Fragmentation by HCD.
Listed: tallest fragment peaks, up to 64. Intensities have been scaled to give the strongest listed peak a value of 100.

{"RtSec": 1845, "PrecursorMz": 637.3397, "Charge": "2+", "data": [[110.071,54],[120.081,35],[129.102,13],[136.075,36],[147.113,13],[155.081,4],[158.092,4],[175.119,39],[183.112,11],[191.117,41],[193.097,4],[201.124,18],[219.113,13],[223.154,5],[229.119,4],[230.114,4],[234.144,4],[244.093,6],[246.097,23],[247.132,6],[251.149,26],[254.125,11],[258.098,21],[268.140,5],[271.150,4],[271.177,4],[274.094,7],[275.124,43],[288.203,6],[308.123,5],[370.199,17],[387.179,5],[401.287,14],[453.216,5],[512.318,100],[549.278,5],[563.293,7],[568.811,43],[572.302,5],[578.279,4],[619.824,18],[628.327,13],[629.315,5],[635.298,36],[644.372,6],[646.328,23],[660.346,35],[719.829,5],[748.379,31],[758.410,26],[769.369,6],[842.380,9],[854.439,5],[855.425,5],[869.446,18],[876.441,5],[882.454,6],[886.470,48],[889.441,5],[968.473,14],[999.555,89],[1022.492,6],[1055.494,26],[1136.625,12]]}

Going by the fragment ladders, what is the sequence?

A precursor at m/z 637.3397 with charge 2+ means a neutral mass of 1272.665 Da.

From a start of water plus a proton (19.018), the y ions read from the C-terminal end:
y1 175.119: +156.101 = R
y2 288.203: +113.084 = L/I
y3 401.287: +113.084 = L/I
y5 644.372: +243.085 = a gap (could be D + Q, or E + N, or G + W, in either order)
y6 758.410: +114.038 = N
y7 886.470: +128.060 = Q
y8 999.555: +113.085 = L/I
From the last y ion to the whole peptide (MH+): 274.12 = a mass that would fit H + H

Result: (274.12 Da)LQN(243.085 Da)LLR, incomplete where a mass is shown. L stands for leucine or isoleucine, which have the same mass.

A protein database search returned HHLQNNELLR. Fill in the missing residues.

HH accounts for the 274.12 gap (calc. 274.118).
NE accounts for the 243.085 gap (calc. 243.086).
Peptide mass: 1272.669 Da (calculated).

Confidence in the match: near certain, 99%
Peak labels:
110.071 → H immonium
158.092 → y1-NH3
175.119 → y1
223.154 → internal HL-CO
244.093 → internal NE
247.132 → a2
251.149 → internal HL
271.177 → y2-NH3
275.124 → b2
288.203 → y2
370.199 → b3-H2O
401.287 → y3
512.318 → y4-H2O
568.811 → y9²⁺
644.372 → y5
758.410 → y6
869.446 → y7-NH3
886.470 → y7
968.473 → b8-H2O
999.555 → y8